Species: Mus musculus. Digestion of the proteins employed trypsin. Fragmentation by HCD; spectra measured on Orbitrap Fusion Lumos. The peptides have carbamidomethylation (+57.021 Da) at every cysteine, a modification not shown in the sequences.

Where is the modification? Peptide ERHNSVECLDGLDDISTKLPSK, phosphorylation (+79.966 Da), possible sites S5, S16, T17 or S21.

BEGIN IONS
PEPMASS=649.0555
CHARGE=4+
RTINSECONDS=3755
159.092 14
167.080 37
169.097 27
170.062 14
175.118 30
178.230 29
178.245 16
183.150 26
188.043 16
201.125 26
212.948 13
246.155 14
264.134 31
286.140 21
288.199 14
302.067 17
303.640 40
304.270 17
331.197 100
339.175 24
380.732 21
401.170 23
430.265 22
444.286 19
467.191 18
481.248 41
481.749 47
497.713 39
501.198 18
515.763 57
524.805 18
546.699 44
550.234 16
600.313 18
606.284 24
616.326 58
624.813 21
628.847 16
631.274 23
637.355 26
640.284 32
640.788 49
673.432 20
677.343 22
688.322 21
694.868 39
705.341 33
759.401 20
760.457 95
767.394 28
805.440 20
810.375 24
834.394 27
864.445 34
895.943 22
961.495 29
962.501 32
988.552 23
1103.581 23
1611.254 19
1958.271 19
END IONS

What is seen for b8^2 at 546.699, y13^2 at 694.868 and y7 at 760.457 fits S5 and does not fit S16. S5, not T17, is consistent with b8^2 at 546.699, y13^2 at 694.868 and y7 at 760.457. Ion evidence (y3 at 331.197, b8^2 at 546.699 and y7 at 760.457) fits S5, not S21. The modification lies on S5, hence ERHNS[+79.9663]VECLDGLDDISTKLPSK.

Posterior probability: 99%
Fragment matches: 286.140 -> LDG internal | 303.640 -> b5-H3PO4^2 | 331.197 -> y3 | 380.732 -> y7^2 | 430.265 -> ISTK internal | 444.286 -> y4 | 497.713 -> b8-H3PO4^2 | 546.699 -> b8^2 | 628.847 -> y12-NH3^2 | 637.355 -> y12^2 | 640.284 -> b11-H3PO4^2 | 640.788 -> b11-H3PO4^2+i | 673.432 -> y6 | 694.868 -> y13^2 | 705.341 -> b6-H3PO4 | 760.457 -> y7 | 834.394 -> b7-H3PO4 | 895.943 -> y16^2 | 1103.581 -> y10